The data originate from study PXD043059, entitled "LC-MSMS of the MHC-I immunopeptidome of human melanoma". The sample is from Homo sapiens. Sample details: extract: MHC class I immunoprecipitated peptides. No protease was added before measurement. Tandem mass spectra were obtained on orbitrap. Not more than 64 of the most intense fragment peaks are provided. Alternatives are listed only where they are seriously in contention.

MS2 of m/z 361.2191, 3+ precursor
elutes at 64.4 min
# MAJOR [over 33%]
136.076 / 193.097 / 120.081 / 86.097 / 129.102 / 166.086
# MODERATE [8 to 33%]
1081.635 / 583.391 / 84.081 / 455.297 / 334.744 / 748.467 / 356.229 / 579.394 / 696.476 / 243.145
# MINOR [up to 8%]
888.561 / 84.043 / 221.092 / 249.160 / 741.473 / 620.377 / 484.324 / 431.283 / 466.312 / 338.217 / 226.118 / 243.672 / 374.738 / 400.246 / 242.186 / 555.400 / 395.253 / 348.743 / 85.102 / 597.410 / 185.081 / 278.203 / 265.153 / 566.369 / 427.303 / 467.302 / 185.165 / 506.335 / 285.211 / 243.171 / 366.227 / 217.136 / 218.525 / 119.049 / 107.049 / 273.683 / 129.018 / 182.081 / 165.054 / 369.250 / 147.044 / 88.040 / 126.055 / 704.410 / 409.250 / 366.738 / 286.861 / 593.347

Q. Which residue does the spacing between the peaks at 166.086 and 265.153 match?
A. Observed 99.067, residue mass 99.068, matched to valine (V).

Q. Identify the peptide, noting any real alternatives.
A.
#1 GYIKNKLVF (confidence 99%)

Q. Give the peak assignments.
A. imm K-NH3 84.081 | imm L/I 86.097 | imm F 120.081 | imm Y 136.076 | y1 166.086 | a2 193.097 | b2 221.092 | internal IK 242.186 | internal KN 243.145 | y2 265.153 | internal IKN 356.229 | y6-NH3^2 366.227 | y6^2 374.738 | b7-H2O^2 400.246 | b7^2 409.250 | y7^2 431.283 | internal NKLV 455.297 | internal IKNK 484.324 | y4 506.335 | y5 620.377 | b6 704.410 | y6 748.467 | parent 1081.635

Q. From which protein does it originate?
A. Dolichyl-diphosphooligosaccharide--protein glycosyltransferase subunit STT3B (STT3B, Q8TCJ2), residues 807 to 815.